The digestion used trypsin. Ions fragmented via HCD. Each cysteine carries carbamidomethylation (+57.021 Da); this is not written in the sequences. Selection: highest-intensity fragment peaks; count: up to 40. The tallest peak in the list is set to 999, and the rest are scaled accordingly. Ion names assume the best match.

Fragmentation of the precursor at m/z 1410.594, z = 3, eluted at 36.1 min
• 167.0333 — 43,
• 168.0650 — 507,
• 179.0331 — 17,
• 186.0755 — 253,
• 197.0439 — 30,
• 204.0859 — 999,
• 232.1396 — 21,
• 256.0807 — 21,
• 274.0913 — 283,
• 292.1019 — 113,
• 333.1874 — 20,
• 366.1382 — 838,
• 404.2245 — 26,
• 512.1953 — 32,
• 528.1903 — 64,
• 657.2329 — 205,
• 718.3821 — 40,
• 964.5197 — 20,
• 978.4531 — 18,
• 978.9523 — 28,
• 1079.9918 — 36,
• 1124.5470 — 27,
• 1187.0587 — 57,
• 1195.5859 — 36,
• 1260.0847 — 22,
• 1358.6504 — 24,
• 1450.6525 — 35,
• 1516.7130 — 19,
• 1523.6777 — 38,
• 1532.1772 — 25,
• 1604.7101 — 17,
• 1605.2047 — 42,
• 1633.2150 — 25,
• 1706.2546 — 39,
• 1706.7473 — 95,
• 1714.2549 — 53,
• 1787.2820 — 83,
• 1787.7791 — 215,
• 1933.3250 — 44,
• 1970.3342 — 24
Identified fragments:
  232.1396 y2 +GR
  333.1874 y3 +T
  404.2245 y4 +A
  718.3821 y7 +SNL
  964.5197 y9 +FV
  1124.5470 y10 +C
  1195.5859 y11 +A
  1358.6504 y12 +Y
  1516.7130 y14 +GT
  978.4531 y18++
  168.0650 HexNAc-2H2O
  186.0755 HexNAc-H2O
  204.0859 HexNAc
  274.0913 NeuAc-H2O
  292.1019 NeuAc
  366.1382 HexHexNAc
  512.1953 HexHexNAcFuc
  528.1903 Hex2HexNAc
  657.2329 HexHexNAcNeuAc
  1187.0587 Y1++
  1260.0847 Y1+Fuc++
  1450.6525 Y4++
  978.9523 y18++ M+1
Putative peptide: ITPNNN[Glycan:HexNAc4Hex5Fuc1NeuAc1]GTYACFVSNLATGR
Posterior probability: 0.90
Also possible: none in contention
Theoretical neutral mass: 4228.7622 Da | Share of listed intensity explained: 81% | Measured neutral mass: 4228.760 Da | Residues the ladder does not order: I1-T2, P3-N6, G7-T8, F12-V13, S14-L16, G19-R20